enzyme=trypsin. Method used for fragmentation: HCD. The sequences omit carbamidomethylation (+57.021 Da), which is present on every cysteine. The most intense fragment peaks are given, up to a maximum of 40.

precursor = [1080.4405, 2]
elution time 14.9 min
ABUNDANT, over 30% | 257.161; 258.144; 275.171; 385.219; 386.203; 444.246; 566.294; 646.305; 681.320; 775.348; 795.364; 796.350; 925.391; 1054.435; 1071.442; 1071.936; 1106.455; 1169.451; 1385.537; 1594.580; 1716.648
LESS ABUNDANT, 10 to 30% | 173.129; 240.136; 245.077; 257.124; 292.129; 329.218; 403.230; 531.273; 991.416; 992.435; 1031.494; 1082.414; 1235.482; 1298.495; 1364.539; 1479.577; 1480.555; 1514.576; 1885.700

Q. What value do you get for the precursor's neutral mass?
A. Evaluating 2 × (m/z − 1.00728) gives 2158.866 Da.

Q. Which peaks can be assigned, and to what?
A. 275.171: y2 +QK; 403.230: y3 +Q; 566.294: y4 +Y; 681.320: y5 +D; 796.350: y6 +D; 925.391: y7 +E; 1054.435: y8 +E; 1169.451: y9 +D; 1298.495: y10 +E; 1385.537: y11 +S; 1514.576: y12 +E; 1716.648: y14 +SD; 329.218: b3 +KSL; 444.246: b4 +D; 531.273: b5 +S; 646.305: b6 +D; 775.348: b7 +E; 991.416: b9 +SE; 1106.455: b10 +D; 1235.482: b11 +E; 1364.539: b12 +E; 1479.577: b13 +D; 1594.580: b14 +D; 1885.700: b16 +YQ; 257.161: y2-18; 258.144: y2-17; 385.219: y3-18; 386.203: y3-17; 1071.442: precursor-18^2+; 1071.936: precursor-17^2+; 245.077: internal DE; 257.124: internal QQ; 292.129: internal YQ

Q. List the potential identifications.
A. KSLDSDESEDEEDDYQQK
Chance of being right: 99%

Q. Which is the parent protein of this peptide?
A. 28 kDa heat- and acid-stable phosphoprotein (PDAP1, Q13442), residues 56 to 73.